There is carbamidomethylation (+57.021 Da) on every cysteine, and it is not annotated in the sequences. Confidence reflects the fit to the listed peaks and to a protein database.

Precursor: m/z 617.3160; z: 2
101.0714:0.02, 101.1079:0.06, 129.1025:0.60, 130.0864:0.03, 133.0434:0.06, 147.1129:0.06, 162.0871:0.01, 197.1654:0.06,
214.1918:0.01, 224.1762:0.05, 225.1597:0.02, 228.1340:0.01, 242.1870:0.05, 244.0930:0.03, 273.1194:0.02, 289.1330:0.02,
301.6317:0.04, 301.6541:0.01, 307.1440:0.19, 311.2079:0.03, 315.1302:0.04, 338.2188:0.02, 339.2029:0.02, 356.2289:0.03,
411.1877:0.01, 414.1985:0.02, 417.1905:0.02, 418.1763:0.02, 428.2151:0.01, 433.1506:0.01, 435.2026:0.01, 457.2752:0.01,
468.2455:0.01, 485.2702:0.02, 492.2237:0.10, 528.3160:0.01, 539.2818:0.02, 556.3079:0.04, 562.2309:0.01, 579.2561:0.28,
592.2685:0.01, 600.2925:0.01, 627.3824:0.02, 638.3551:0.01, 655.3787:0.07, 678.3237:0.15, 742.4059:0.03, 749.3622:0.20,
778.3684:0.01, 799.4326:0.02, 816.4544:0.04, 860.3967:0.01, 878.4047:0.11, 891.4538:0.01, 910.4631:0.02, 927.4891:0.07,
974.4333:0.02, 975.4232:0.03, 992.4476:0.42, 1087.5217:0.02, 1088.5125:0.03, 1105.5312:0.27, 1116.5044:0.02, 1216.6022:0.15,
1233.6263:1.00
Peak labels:
m/z 147.1129: y1
m/z 307.1440: y2
m/z 435.2026: y3
m/z 492.2237: y4
m/z 579.2561: y5
m/z 678.3237: y6
m/z 749.3622: y7
m/z 878.4047: y8
m/z 992.4476: y9
m/z 1105.5312: y10
m/z 242.1870: b2
m/z 356.2289: b3
m/z 485.2702: b4
m/z 556.3079: b5
m/z 655.3787: b6
m/z 742.4059: b7
m/z 799.4326: b8
m/z 927.4891: b9
m/z 1087.5217: b10
m/z 129.1025: y1-H2O
m/z 130.0864: y1-NH3
m/z 289.1330: y2-H2O
m/z 417.1905: y3-H2O
m/z 418.1763: y3-NH3
m/z 562.2309: y5-NH3
m/z 860.3967: y8-H2O
m/z 974.4333: y9-H2O
m/z 975.4232: y9-NH3
m/z 1088.5125: y10-NH3
m/z 224.1762: b2-H2O
m/z 225.1597: b2-NH3
m/z 338.2188: b3-H2O
m/z 339.2029: b3-NH3
m/z 468.2455: b4-NH3
m/z 539.2818: b5-NH3
m/z 638.3551: b6-NH3
m/z 910.4631: b9-NH3
m/z 101.1079: a1
m/z 214.1918: a2
m/z 457.2752: a4
m/z 528.3160: a5
m/z 627.3824: a6
m/z 1233.6263: p
m/z 228.1340: internal-LN
m/z 244.0930: internal-NE
m/z 273.1194: internal-SGQ
m/z 315.1302: internal-NEA
m/z 414.1985: internal-NEAV
m/z 428.2151: internal-LNEA
m/z 433.1506: internal-SGQC
m/z 101.0714: Q immonium
m/z 133.0434: C(cam) immonium
Putative peptide: KLNEAVSGQCK
Chance of being right: 99%
Modified residues: only the fixed ones
Chemical formula: C50H88N16O18S
Calculated mass: 1232.6183 Da
Mass error: -0.7 ppm
Explained intensity: 91%
Bonds covered: 10 of 10
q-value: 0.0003
Protein: Fetuin-B (fetub.L, A0A1L8GA27)
Observed mass: 1232.617 Da
Order not fixed by the main ion series: none

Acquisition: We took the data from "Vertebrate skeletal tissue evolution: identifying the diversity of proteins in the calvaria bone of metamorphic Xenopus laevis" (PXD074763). Species of origin: Xenopus laevis. Experimental condition: material: calvaria bone (frontoparietal); time: stage NF60 (metamorphic tadpole). Cleaved with trypsin. Data were collected on Q Exactive HF-X. Multiply charged fragments may be listed at their singly charged m/z, since the data were charge-deconvoluted.